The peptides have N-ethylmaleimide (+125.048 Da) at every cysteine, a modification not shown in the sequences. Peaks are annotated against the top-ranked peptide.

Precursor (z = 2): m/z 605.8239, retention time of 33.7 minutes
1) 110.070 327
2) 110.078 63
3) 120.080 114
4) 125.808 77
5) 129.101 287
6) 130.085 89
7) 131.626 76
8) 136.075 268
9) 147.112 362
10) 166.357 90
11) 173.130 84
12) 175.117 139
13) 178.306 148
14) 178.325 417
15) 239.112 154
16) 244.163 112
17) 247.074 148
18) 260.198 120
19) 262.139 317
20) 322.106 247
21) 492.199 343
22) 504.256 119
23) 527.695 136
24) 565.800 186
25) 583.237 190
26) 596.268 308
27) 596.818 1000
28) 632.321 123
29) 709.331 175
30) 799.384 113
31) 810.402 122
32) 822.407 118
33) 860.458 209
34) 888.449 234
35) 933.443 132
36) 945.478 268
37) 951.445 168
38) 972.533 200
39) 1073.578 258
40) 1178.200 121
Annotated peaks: y1 at 147.112 | y2 at 260.198 | y9 at 972.533 | y10 at 1073.578 | b2 at 239.112 | b7 at 709.331 | b8 at 822.407 | b9 at 951.445 | y1-H2O at 129.101 | y1-NH3 at 130.085 | b9-H2O at 933.443 | p-H2O^2+ at 596.818 | imm(H) at 110.070
Possible peptides: {"HTVDNAAIELK": "99%"}
Chemical formula: C52H87N15O18
Monoisotopic mass: 1209.6354 Da
Mass error: -1.7 ppm
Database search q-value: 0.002
Stretches of unproven order: V3-A7

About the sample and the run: Species in the dataset: Yarrowia lipolytica and Rhodotorula toruloides. Experimental condition: strain: IFO0880; material: cells; method: label-free data-dependent acquisition, Orbitrap Fusion Lumos. Peptides were generated by digestion with trypsin. The technique used to fragment the peptides was HCD.